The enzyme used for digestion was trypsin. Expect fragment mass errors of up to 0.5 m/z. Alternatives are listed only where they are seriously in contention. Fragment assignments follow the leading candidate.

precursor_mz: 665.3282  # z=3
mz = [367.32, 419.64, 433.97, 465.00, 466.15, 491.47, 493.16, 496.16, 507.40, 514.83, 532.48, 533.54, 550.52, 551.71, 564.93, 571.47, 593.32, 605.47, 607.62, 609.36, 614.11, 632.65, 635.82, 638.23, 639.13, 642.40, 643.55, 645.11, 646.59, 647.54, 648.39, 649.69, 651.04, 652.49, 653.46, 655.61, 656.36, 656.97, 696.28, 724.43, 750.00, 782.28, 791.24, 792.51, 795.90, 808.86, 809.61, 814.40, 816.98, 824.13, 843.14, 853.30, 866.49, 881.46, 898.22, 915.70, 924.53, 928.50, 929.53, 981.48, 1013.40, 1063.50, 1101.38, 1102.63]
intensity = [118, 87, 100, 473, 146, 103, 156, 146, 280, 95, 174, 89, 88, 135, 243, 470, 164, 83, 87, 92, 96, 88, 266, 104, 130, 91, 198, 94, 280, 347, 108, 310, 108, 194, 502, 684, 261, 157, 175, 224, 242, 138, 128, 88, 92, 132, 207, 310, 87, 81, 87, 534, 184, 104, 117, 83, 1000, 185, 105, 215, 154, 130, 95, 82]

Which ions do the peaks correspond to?
y3: 367.32
y4: 496.16
y5: 609.36
y6: 724.43
y7: 853.30
y8: 981.48
y9^2: 564.93
y10^2: 593.32
y11^2: 649.69
b7: 696.28
b9: 866.49
b9^2: 433.97
b10^2: 507.40
b11^2: 571.47
b12^2: 635.82
b14^2: 750.00
b15^2: 814.40
b17^2: 924.53
b16^2 or y15-18^2: 843.14

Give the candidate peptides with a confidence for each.
GAYHAPVIGFQEDIEGYK (prob. 99%)

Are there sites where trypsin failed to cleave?
Missed sites: 0.